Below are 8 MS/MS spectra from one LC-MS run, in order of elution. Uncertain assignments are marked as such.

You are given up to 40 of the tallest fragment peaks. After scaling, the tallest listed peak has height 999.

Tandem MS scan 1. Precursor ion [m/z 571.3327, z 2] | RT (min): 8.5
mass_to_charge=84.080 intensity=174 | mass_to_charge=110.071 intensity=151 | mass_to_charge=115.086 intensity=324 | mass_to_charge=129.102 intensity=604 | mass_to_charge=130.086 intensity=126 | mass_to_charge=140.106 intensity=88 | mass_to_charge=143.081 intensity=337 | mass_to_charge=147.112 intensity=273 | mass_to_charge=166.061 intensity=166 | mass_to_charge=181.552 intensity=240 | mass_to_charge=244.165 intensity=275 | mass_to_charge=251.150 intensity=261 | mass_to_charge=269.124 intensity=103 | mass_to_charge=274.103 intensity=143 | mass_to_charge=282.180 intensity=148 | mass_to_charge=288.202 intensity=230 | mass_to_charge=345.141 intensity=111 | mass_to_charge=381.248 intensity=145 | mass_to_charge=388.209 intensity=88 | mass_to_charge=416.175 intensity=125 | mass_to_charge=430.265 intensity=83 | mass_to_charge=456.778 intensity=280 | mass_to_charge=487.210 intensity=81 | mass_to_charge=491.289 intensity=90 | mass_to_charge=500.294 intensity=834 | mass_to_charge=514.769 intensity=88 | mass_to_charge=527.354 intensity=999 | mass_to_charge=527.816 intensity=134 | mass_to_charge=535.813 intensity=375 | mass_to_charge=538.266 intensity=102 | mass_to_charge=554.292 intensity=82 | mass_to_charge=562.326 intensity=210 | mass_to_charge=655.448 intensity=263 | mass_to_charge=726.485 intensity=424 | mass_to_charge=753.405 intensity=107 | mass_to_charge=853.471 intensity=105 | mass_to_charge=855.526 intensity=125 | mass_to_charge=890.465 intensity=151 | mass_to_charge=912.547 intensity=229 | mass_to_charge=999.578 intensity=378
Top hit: AASGEAKPK(prop)VK
Posterior probability: 0.85
Modified residues: propionylation on K9
Precursor error: +0.5 ppm
Neutral mass: 1140.651 Da
Explained peaks: 527.354 (y4), 500.294 (y9^2), 129.102 (y1-H2O), 726.485 (y6), 999.578 (y9), 535.813 (y10^2), 143.081 (b2), 115.086 (a2), 456.778 (y8^2), 147.112 (y1), 655.448 (y5), 912.547 (y8), 562.326 (p-H2O^2), 84.080 (Imm-K-NH3), 282.180 (internal PK(prop)), 381.248 (internal PK(prop)V), 274.103 (internal SGE), 130.086 (y1-NH3), 855.526 (y7), 416.175 (b5), 345.141 (internal ASGE), 269.124 (b4-H2O), 491.289 (y9-H2O^2), 487.210 (b6)

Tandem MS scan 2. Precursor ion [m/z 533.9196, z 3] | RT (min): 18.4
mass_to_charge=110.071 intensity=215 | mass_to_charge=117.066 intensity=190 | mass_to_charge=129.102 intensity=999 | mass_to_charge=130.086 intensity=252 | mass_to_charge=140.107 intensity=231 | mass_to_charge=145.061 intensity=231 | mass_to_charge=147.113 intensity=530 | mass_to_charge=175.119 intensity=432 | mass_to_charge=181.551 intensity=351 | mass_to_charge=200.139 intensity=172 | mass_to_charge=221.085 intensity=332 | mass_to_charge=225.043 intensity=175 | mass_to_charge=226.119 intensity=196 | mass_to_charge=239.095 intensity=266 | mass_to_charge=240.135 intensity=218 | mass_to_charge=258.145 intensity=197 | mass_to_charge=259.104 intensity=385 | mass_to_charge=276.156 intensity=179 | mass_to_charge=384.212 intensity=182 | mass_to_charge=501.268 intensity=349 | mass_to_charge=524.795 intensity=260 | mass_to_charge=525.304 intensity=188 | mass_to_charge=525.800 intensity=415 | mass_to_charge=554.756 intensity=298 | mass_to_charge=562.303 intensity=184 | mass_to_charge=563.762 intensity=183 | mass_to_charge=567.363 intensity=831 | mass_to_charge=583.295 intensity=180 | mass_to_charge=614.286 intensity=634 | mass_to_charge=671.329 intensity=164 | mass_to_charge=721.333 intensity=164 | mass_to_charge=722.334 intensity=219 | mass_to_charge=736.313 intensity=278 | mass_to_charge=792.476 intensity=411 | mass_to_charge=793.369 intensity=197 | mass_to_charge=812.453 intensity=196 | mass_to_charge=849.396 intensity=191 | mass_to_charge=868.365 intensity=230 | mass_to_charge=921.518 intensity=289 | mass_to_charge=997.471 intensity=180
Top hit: SGNLTEDDK(prop)HNNAK via the M+1 peak
Posterior probability: 0.90
Modified residues: propionylation on K9
Neutral mass: 1598.737 Da (M+1 peak)
Explained peaks: 129.102 (y1-H2O), 614.286 (y10^2), 147.113 (y1), 259.104 (b3), 554.756 (y9-H2O^2), 130.086 (y1-NH3), 145.061 (b2), 110.071 (Imm-H), 117.066 (a2), 563.762 (y9^2), 384.212 (y6^2), 583.295 (y5), 997.471 (y8), 200.139 (y2-H2O)

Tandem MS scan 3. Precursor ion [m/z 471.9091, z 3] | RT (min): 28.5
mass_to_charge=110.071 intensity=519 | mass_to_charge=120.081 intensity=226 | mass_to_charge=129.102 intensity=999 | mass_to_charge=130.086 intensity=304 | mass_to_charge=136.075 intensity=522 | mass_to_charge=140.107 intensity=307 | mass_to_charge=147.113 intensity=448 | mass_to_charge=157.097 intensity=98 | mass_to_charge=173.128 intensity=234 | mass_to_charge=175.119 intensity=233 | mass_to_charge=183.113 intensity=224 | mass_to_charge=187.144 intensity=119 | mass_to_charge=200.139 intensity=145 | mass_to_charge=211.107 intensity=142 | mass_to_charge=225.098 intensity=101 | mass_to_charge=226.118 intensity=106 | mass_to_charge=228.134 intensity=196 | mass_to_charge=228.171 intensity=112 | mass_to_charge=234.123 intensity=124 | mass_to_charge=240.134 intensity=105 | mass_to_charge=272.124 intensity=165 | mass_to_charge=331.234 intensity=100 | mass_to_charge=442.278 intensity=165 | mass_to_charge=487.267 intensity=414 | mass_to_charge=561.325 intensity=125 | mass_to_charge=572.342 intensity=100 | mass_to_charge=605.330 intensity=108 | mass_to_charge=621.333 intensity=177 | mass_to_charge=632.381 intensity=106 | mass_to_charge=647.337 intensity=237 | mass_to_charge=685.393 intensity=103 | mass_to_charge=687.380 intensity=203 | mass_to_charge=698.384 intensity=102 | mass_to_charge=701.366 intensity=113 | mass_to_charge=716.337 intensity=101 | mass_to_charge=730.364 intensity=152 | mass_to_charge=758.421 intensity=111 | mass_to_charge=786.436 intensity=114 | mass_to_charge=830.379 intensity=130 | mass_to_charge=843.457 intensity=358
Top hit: KPNEGADGQWK(prop)K
Posterior probability: 0.40
Neutral mass: 1412.705 Da
Explained peaks: 129.102 (y1-H2O), 147.113 (y1), 130.086 (y1-NH3), 226.118 (b4-H2O^2), 331.234 (y2)

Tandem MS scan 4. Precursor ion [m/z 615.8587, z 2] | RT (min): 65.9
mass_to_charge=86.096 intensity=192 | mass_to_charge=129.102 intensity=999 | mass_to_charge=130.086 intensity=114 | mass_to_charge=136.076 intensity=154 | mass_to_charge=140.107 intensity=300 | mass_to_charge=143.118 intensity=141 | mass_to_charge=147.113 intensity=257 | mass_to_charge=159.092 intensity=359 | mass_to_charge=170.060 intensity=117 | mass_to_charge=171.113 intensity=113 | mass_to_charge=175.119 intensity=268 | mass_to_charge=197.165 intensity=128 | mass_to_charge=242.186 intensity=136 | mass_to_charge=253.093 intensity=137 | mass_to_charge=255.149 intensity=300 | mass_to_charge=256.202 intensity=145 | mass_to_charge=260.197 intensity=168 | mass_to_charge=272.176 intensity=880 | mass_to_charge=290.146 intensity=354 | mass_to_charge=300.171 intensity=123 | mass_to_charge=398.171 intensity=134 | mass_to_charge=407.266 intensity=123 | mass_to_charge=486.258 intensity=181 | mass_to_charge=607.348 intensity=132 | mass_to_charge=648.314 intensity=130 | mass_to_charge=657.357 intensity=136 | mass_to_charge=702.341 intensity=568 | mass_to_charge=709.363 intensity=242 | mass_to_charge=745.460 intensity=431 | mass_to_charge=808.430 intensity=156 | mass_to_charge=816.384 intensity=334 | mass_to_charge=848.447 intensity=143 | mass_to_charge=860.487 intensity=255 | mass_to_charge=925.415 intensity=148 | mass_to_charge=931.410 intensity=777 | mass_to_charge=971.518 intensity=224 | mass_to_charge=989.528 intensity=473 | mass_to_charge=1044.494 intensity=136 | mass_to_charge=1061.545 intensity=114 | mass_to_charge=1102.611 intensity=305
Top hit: KLEDGPK(prop)FLK
Posterior probability: 0.90
Modified residues: propionylation on K7
Precursor error: +0.7 ppm
Neutral mass: 1229.703 Da
Explained peaks: 129.102 (y1-H2O), 989.528 (y8), 745.460 (y6), 1102.611 (y9), 147.113 (y1), 860.487 (y7), 971.518 (b8), 86.096 (Imm-L/I), 486.258 (b4), 260.197 (y2), 242.186 (b2), 607.348 (p-NH3^2), 407.266 (y3), 130.086 (y1-NH3)

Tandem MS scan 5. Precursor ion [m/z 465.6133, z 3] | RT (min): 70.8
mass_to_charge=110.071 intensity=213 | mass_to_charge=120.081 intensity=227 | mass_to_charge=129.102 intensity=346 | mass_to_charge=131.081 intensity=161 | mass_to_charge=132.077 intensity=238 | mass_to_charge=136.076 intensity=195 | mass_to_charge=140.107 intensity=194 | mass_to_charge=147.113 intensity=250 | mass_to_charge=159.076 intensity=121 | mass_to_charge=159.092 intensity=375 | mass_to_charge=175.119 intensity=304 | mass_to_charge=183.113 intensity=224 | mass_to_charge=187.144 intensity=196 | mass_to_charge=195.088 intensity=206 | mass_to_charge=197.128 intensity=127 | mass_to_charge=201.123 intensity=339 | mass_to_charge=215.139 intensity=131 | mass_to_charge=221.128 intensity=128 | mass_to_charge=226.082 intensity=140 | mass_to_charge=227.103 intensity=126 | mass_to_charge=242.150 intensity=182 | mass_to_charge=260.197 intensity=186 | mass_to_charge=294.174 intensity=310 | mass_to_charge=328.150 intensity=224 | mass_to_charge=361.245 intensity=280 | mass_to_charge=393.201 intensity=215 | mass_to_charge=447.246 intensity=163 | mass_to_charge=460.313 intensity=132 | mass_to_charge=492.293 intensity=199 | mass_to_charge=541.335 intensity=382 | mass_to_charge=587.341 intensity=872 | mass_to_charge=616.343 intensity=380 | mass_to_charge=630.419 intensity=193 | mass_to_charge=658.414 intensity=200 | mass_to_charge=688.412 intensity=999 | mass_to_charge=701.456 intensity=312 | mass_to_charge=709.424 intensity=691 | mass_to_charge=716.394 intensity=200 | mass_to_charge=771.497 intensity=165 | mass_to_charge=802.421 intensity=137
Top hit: K(prop)KEVPAVPETLK
Posterior probability: 0.50
Could also be: KK(prop)EVPAVPETLK (0.40)
The site of the modification is ambiguous.
Neutral mass: 1393.818 Da
Explained peaks (best match): 587.341 (y5), 709.424 (b6), 541.335 (b4), 129.102 (y1-H2O), 294.174 (y5^2), 361.245 (y3), 147.113 (y1), 328.150 (internal PET), 260.197 (y2)

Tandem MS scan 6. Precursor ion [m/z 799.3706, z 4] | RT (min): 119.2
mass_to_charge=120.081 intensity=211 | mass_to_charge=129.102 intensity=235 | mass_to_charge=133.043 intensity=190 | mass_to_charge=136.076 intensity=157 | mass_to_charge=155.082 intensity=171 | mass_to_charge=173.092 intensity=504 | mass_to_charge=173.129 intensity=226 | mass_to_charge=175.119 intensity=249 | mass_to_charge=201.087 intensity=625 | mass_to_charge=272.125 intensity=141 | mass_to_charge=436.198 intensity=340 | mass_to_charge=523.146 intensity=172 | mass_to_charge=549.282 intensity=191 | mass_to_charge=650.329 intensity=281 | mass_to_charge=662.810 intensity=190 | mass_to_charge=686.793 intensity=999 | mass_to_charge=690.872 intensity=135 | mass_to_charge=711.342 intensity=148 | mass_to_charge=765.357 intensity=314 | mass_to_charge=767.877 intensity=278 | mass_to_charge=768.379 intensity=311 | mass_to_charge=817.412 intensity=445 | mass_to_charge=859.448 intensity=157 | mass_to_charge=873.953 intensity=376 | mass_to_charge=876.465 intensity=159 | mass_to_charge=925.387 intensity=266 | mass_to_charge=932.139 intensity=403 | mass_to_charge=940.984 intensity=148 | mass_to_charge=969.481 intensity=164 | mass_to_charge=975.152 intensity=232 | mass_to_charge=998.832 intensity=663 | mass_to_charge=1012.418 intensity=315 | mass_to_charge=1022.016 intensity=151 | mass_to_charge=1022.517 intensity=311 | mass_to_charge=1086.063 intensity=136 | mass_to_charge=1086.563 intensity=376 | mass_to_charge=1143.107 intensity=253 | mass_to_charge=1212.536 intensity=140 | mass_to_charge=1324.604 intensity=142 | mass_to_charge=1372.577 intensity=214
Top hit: TVYC(cam)NVHK(prop)HEPLVLFC(cam)ESC(cam)DTLTC(cam)R
Posterior probability: 0.80
Neutral mass: 3193.453 Da
Explained peaks: 817.412 (b13^2), 873.953 (b14^2), 436.198 (y3), 1012.418 (y8), 765.357 (y6), 768.379 (b12^2 M+1), 650.329 (y5), 767.877 (b12^2), 925.387 (y7), 175.119 (y1), 173.129 (a2), 120.081 (Imm-F), 549.282 (y4), 133.043 (Imm-C(cam)), 662.810 (b10^2), 136.076 (Imm-Y), 711.342 (b11^2), 1324.604 (b10)

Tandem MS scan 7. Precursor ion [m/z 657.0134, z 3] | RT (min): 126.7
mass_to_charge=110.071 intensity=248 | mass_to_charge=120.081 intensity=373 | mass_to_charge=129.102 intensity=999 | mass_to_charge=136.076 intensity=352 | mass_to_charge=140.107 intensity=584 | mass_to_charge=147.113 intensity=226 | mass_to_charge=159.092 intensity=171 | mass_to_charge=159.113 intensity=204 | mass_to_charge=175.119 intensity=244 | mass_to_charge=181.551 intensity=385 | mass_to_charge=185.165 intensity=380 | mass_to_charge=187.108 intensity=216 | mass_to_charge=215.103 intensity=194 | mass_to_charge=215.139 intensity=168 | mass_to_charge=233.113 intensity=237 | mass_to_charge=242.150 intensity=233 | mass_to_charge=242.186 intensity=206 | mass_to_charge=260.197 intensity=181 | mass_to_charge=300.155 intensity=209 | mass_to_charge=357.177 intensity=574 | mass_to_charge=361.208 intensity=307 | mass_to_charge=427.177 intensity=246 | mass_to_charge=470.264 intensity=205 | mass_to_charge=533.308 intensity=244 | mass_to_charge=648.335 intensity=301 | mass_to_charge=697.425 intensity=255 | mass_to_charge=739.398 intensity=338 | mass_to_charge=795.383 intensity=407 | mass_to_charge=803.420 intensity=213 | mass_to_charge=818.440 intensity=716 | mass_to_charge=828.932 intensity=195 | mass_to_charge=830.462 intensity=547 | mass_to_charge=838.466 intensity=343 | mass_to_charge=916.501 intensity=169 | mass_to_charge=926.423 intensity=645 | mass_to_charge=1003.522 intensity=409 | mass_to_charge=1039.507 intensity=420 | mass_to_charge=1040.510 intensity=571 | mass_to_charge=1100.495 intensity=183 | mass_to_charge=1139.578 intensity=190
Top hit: ASMHPVTAMLVGK(prop)DLKVD via the M+1 peak
Posterior probability: 0.35
Could also be: ASMHPVTAMLVGKDLK(prop)VD via the M+1 peak (0.05)
The site of the modification is ambiguous.
Neutral mass: 1968.018 Da (M+1 peak)
Explained peaks (best match): 926.423 (b9), 357.177 (internal GK(prop)D), 1040.510 (b10 M+1), 830.462 (y7), 1039.507 (b10), 795.383 (b8), 361.208 (y3), 110.071 (Imm-H), 427.177 (b4), 233.113 (y2), 470.264 (internal GK(prop)DL), 215.103 (y2-H2O)

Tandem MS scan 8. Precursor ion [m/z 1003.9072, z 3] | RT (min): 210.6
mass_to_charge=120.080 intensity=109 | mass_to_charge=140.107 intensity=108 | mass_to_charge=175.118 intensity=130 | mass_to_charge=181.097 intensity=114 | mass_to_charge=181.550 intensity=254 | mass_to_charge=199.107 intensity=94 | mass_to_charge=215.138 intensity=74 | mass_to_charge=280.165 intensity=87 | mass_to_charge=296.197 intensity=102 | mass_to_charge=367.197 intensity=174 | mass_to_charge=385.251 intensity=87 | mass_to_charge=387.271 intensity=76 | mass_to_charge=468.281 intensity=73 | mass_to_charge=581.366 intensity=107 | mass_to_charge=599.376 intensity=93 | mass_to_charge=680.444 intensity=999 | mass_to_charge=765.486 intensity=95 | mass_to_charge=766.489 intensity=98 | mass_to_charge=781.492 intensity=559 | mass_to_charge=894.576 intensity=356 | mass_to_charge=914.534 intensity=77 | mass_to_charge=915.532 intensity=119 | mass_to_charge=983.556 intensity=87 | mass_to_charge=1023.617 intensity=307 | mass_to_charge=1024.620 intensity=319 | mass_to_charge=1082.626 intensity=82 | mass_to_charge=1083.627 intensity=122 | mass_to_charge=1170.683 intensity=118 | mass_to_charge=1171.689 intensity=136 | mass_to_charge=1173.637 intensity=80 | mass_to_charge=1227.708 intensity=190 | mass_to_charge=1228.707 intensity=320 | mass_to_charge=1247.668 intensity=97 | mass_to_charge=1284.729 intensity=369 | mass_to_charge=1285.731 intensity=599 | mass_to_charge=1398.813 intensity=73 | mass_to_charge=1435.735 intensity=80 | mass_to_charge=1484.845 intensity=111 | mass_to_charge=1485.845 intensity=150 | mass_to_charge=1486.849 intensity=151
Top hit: VTLATLK(prop)MSVQPTVSLGGFEITPPVVLR
Posterior probability: 0.90
Modified residues: propionylation on K7
Precursor error: +0.4 ppm
Neutral mass: 3008.700 Da
Explained peaks: 680.444 (y6), 781.492 (y7), 1284.729 (y12), 894.576 (y8), 1024.620 (y9 M+1), 1023.617 (y9), 1227.708 (y11), 1486.849 (y14 M+2), 1485.845 (y14 M+1), 1171.689 (y10 M+1), 175.118 (y1), 1170.683 (y10), 181.097 (internal PT-H2O), 1484.845 (y14), 120.080 (Imm-F), 581.366 (b6-H2O), 296.197 (b3-H2O), 765.486 (b7-H2O), 199.107 (internal PT), 599.376 (b6), 983.556 (b9-H2O), 1082.626 (b10-H2O), 914.534 (b8), 387.271 (y3), 215.138 (internal TL), 468.281 (b5-H2O)

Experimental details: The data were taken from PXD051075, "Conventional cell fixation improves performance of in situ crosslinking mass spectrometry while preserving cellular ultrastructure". The study's record names Escherichia coli and Homo sapiens. Sample details: strain: A549; material: cells; treatment: no fixation; dose: 1 mM labeling reagent; time: 30 min labeling; medium: Ham's F-12K with 10% FBS. The enzyme used for digestion was trypsin. Fragment spectra were generated by HCD and measured on Orbitrap Eclipse.